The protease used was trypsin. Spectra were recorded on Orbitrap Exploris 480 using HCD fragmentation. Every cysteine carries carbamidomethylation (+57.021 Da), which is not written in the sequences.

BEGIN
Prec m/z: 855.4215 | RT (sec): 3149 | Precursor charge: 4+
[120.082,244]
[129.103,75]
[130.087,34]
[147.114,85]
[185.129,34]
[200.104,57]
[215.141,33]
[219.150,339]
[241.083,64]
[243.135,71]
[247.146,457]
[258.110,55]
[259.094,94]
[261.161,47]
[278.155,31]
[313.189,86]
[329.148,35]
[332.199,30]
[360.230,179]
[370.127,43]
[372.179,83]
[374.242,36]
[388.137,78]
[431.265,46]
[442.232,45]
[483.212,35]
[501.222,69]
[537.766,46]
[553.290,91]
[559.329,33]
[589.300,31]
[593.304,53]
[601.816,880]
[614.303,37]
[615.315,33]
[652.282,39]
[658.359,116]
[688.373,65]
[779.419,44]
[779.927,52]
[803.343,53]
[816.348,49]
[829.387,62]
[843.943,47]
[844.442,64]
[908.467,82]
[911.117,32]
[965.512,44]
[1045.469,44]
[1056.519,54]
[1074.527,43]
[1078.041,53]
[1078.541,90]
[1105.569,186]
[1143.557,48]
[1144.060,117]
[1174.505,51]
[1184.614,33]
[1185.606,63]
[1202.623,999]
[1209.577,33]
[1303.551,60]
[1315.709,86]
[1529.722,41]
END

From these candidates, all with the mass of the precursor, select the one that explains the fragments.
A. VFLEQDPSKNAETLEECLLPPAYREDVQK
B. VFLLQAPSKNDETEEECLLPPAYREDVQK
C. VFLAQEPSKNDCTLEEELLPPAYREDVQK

C fits best.

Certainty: 0.90
Marked peaks:
* 120.08 = imm F
* 129.10 = y1-H2O+
* 130.09 = y1-NH3+
* 147.11 = y1+
* 185.13 = int LA
* 200.10 = int AQ
* 215.14 = int TL
* 219.15 = a2+
* 241.08 = int EE-H2O
* 243.14 = int LE
* 247.15 = b2+
* 258.11 = int QE
* 259.09 = int EE
* 261.16 = int FL
* 313.19 = int LAQ
* 329.15 = int AQE
* 332.20 = int FLA
* 360.23 = b3+
* 370.13 = int EEE-H2O
* 372.18 = int LEE
* 374.24 = y3+
* 388.14 = int EEE
* 431.27 = b4+
* 442.23 = int LAQE
* 501.22 = int LEEE
* 553.29 = y9++
* 559.33 = b5+
* 593.30 = y10-NH3++
* 601.82 = y10++
* 615.32 = b11++
* 658.36 = y11++
* 688.37 = b6+
* 779.42 = y13++
* 779.93 = y13++ isotope
* 843.94 = y14++
* 844.44 = y14++ isotope
* 908.47 = y15++
* 911.12 = y23+++
* 1105.57 = y9+
* 1144.06 = y19-H2O++
* 1184.61 = y10-H2O+
* 1185.61 = y10-NH3+
* 1202.62 = y10+
* 1315.71 = y11+